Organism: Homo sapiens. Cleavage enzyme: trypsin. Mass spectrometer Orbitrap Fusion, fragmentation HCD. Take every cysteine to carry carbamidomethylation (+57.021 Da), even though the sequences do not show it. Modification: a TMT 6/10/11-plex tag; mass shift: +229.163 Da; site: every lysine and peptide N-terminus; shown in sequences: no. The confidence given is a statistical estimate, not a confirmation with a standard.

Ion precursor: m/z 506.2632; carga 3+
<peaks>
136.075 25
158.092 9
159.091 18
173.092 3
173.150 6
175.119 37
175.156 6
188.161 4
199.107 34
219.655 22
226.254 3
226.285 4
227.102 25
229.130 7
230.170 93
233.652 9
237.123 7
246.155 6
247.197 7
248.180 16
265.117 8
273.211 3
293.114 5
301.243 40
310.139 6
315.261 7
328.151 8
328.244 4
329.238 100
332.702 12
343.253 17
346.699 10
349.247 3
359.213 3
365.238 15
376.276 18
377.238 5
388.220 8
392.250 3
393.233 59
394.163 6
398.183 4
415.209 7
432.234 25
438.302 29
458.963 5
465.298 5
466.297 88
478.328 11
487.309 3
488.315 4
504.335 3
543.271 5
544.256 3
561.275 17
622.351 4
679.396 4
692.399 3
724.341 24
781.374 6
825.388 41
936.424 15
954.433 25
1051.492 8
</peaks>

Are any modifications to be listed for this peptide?
No, none.

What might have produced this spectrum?
VHPETYEWAR - 99%

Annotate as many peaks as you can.
136.075,immonium Y
158.092,y(1)-NH3
159.091,immonium W
175.119,y(1)
199.107,int(PE-CO)
227.102,int(PE)
229.130,y(2)-NH3
230.170,cleaved tag
233.652,b(2)(2+)
237.123,int(TY-CO)
246.155,y(2)
265.117,int(TY)
293.114,int(YE)
301.243,a(1)
310.139,int(PET-H2O)
328.151,int(PET)
329.238,b(1)
346.699,b(4)(2+)
388.220,b(5)-H2O(2+)
394.163,int(ETY)
415.209,y(3)-NH3
432.234,y(3)
438.302,a(2)
466.297,b(2)
543.271,b(7)(2+)
544.256,y(4)-NH3
561.275,y(4)
692.399,b(4)
724.341,y(5)
825.388,y(6)
936.424,y(7)-H2O
954.433,y(7)
1051.492,y(8)

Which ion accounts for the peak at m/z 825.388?
m/z 825.388 corresponds to y(6), i.e. the last 6 residues (TYEWAR), charge 1+.

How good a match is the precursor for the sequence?
The computed m/z is 506.2630; the error is therefore +0.3 ppm.

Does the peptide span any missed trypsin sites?
Zero missed sites.

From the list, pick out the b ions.
b1, b2, b4 and b7.